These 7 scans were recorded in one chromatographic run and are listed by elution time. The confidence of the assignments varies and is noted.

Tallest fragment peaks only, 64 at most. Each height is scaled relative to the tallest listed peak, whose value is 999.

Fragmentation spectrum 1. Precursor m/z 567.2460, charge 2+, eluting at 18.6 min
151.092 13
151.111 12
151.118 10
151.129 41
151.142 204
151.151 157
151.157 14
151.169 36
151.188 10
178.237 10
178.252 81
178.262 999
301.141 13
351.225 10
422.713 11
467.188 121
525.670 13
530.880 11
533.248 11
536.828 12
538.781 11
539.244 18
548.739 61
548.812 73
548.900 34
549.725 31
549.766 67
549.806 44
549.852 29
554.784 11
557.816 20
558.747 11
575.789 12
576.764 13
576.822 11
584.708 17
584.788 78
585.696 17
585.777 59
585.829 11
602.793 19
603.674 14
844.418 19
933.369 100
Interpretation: not identified

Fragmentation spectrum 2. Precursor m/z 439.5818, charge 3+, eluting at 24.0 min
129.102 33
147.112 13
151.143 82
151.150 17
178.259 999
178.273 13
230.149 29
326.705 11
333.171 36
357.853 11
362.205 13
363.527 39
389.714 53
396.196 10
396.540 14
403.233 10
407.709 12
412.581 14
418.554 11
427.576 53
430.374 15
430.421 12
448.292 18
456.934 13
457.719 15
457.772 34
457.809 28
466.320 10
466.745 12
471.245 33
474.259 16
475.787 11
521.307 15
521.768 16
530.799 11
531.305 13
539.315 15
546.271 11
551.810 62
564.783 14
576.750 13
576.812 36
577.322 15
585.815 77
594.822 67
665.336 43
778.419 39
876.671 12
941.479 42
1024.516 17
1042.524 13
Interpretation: HRLEELYTKK
Conf.: probable
Calculated monoisotopic mass: 1315.7248 Da | Backbone bonds with an ion: 5 of 9
Peak identities:
129.102 33 y(1)-H2O
147.112 13 y(1)
151.143 82 ?
151.150 17 ?
178.259 999 ?
178.273 13 ?
230.149 29 ?
326.705 11 y(5)++
333.171 36 b(5)++
357.853 11 ?
362.205 13 ?
363.527 39 ?
389.714 53 b(6)++
396.196 10 ?
396.540 14 ?
403.233 10 ?
407.709 12 ?
412.581 14 ?
418.554 11 ?
427.576 53 ?
430.374 15 ?
430.421 12 ?
448.292 18 ?
456.934 13 ?
457.719 15 ?
457.772 34 ?
457.809 28 ?
466.320 10 ?
466.745 12 ?
471.245 33 b(7)++
474.259 16 ?
475.787 11 ?
521.307 15 y(4)-H2O
521.768 16 b(8)++
530.799 11 ?
531.305 13 ?
539.315 15 y(4)
546.271 11 ?
551.810 62 ?
564.783 14 ?
576.750 13 ?
576.812 36 b(9)-H2O++
577.322 15 ?
585.815 77 b(9)++
594.822 67 ?
665.336 43 b(5)
778.419 39 b(6)
876.671 12 ?
941.479 42 b(7)
1024.516 17 b(8)-H2O
1042.524 13 b(8)

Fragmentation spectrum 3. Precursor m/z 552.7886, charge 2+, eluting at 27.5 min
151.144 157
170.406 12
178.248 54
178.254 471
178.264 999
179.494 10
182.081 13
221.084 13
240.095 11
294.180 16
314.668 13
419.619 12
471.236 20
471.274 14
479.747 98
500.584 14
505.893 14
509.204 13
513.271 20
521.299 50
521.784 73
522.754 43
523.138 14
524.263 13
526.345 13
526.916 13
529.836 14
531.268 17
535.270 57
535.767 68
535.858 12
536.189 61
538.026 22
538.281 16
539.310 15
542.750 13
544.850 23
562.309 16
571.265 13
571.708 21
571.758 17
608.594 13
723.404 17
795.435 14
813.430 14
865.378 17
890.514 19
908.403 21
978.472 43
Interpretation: unknown

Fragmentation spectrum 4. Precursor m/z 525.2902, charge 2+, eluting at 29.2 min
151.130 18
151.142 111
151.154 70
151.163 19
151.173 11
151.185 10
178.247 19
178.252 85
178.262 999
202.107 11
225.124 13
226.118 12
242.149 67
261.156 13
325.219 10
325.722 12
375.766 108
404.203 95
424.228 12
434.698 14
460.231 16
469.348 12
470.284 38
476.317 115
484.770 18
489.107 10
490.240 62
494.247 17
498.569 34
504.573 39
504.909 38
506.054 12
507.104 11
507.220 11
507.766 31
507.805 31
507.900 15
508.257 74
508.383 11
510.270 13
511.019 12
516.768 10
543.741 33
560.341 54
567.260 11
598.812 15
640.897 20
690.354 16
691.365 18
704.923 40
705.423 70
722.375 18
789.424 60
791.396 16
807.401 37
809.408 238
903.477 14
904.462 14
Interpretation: RAFDSIVNK
Conf.: likely
Peak identities:
151.130 18 ?
151.142 111 ?
151.154 70 ?
151.163 19 ?
151.173 11 ?
151.185 10 ?
178.247 19 ?
178.252 85 ?
178.262 999 ?
202.107 11 ?
225.124 13 ?
226.118 12 ?
242.149 67 ?
261.156 13 y(2)
325.219 10 ?
325.722 12 ?
375.766 108 ?
404.203 95 ?
424.228 12 ?
434.698 14 ?
460.231 16 ?
469.348 12 ?
470.284 38 ?
476.317 115 ?
484.770 18 ?
489.107 10 ?
490.240 62 b(4)
494.247 17 ?
498.569 34 ?
504.573 39 ?
504.909 38 ?
506.054 12 ?
507.104 11 ?
507.220 11 ?
507.766 31 ?
507.805 31 ?
507.900 15 ?
508.257 74 ?
508.383 11 ?
510.270 13 ?
511.019 12 ?
516.768 10 ?
543.741 33 ?
560.341 54 y(5)
567.260 11 ?
598.812 15 ?
640.897 20 ?
690.354 16 b(6)
691.365 18 ?
704.923 40 ?
705.423 70 ?
722.375 18 ?
789.424 60 b(7)
791.396 16 ?
807.401 37 ?
809.408 238 ?
903.477 14 ?
904.462 14 ?

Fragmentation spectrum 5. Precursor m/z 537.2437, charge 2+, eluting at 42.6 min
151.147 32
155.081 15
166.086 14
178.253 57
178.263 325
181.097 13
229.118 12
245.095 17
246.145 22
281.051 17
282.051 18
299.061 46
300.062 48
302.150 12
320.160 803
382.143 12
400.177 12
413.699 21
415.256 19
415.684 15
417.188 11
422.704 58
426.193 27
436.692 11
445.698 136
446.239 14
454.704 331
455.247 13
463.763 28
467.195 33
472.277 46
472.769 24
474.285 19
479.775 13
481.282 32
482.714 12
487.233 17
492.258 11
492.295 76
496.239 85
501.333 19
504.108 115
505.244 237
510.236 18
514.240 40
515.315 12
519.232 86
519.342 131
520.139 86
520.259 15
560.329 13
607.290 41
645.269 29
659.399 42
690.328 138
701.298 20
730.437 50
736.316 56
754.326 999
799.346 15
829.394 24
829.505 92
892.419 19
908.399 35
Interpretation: unknown
Part of the spectrum fits: KRFQVAVNL (2+), giving 246.15 y(2), 515.32 y(5), 560.33 b(4), 659.40 b(5), 730.44 b(6), 829.51 b(7)

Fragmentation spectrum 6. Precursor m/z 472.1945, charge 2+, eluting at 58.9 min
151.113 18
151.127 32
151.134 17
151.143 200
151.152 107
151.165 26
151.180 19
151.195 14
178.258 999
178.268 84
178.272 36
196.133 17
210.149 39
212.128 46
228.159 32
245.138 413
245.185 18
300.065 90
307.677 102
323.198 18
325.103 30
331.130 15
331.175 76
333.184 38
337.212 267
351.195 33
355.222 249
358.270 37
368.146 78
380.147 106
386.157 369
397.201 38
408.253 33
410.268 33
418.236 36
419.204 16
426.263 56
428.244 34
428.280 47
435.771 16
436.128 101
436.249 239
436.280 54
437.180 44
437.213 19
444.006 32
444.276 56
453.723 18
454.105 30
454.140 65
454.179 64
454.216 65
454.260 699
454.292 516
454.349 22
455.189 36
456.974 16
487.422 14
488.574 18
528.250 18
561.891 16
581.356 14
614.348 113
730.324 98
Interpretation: unknown

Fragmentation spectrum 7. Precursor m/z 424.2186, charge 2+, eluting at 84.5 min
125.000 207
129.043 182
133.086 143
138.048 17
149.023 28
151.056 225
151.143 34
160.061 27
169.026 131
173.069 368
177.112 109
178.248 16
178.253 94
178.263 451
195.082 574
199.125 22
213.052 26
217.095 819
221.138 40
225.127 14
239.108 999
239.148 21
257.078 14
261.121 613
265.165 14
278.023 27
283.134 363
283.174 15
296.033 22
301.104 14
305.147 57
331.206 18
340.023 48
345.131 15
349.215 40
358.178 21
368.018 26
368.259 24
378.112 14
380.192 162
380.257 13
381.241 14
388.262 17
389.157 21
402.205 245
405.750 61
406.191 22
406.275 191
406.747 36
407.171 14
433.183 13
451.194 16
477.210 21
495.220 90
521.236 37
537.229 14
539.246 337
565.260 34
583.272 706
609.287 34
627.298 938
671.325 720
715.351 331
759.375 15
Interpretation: none found

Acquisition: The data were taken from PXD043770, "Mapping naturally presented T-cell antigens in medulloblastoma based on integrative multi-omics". Origin (species): Homo sapiens. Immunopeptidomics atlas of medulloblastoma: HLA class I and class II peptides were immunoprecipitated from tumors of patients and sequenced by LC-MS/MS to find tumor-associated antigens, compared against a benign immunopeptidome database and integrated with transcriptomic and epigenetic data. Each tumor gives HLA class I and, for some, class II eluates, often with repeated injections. Recorded for this sample: material: brain tumor tissue; clinical group: medulloblastoma; extract: HLA class I immunoprecipitation (W6/32). Which protease was used? None; the peptides were measured undigested. The peptide ions were fragmented by CID; the mass spectrometer was Orbitrap Fusion Lumos.